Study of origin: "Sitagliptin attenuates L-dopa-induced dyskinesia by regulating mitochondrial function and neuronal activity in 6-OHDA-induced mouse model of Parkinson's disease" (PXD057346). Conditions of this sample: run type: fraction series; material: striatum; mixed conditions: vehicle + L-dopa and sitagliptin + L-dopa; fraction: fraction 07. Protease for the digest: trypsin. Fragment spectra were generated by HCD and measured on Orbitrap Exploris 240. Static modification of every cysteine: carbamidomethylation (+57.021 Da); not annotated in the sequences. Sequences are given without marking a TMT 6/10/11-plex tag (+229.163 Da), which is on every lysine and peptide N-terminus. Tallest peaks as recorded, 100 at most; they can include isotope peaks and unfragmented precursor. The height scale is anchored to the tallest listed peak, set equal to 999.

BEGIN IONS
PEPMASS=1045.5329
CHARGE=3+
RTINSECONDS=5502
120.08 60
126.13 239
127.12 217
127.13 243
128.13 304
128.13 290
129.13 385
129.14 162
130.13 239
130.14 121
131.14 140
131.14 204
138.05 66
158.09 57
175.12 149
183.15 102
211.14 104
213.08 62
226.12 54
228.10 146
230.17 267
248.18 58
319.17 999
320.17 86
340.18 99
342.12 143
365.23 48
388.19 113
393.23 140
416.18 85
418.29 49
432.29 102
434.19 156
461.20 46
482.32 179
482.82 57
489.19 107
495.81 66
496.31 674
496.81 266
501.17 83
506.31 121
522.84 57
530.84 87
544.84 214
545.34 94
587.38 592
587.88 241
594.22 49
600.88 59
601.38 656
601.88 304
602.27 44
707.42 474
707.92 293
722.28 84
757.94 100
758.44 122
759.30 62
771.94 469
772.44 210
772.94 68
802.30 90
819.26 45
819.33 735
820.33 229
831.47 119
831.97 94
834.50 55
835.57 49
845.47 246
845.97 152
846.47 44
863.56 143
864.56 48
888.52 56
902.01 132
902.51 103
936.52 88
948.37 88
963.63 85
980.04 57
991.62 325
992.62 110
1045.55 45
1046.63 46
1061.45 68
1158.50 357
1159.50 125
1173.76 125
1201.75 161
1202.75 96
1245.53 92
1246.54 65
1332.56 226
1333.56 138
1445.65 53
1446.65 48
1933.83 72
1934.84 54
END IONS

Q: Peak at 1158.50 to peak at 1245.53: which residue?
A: The spacing of 87.03 matches serine (S), whose residue mass is 87.03.

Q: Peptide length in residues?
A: 24 residues.

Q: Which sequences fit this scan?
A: YIKQPLPDEFLSSPLEPGACN(+0.98)GSR
Confidence in the match: almost certain

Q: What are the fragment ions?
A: y3 = 319.17 | y8 = 819.33 | b4++ = 496.31 | b6++ = 601.38 | b8++ = 707.42 | b9++ = 771.94 | reporter ion = 129.13 | y11 = 1158.50 | b4 = 991.62 | b6++ M+1 = 601.88 | reporter ion = 128.13 | b8++ M+1 = 707.92 | reporter ion = 128.13 | tag ion = 230.17 | b4++ M+1 = 496.81 | b10++ = 845.47 | reporter ion = 127.13 | reporter ion = 126.13 | reporter ion = 130.13 | y8 M+1 = 820.33 | y13 = 1332.56 | reporter ion = 127.12 | b5++ = 544.84 | b9++ M+1 = 772.44 | reporter ion = 131.14 | reporter ion = 129.14 | b6 = 1201.75 | y4 = 434.19 | b10++ M+1 = 845.97 | y1 = 175.12 | PDE internal = 342.12 | b3 = 863.56 | reporter ion = 131.14 | b1 = 393.23 | y13 M+1 = 1333.56 | b11++ = 902.01 | y11 M+1 = 1159.50 | a6 = 1173.76 | reporter ion = 130.14 | b2 = 506.31 | b4 M+1 = 992.62 | PDEF internal = 489.19 | PL internal = 211.14 | b11++ M+1 = 902.51 | b3++ = 432.29 | PL-CO internal = 183.15 | PLE internal = 340.18 | b6 M+1 = 1202.75 | b5++ M+1 = 545.34 | y12 = 1245.53 | y8-NH3 = 802.30 | b12-H2O++ = 936.52 | y9 = 948.37 | y3 M+1 = 320.17 | a4 = 963.63 | y4-H2O = 416.18 | y7 = 722.28 | PGACN(+0.98) internal = 501.17 | y18 = 1933.83 | y10 = 1061.45 | b9++ M+2 = 772.94 | y12 M+1 = 1246.54 | PD internal = 213.08 | F immonium = 120.08 | b13-H2O++ = 980.04 | y1-NH3 = 158.09 | QP internal = 226.12 | y18 M+1 = 1934.84 | y14 = 1445.65 | y5 = 594.22 | a3 = 835.57 | y14 M+1 = 1446.65 | b3 M+1 = 864.56 | a1 = 365.23 | PDEFL internal = 602.27 | b10++ M+2 = 846.47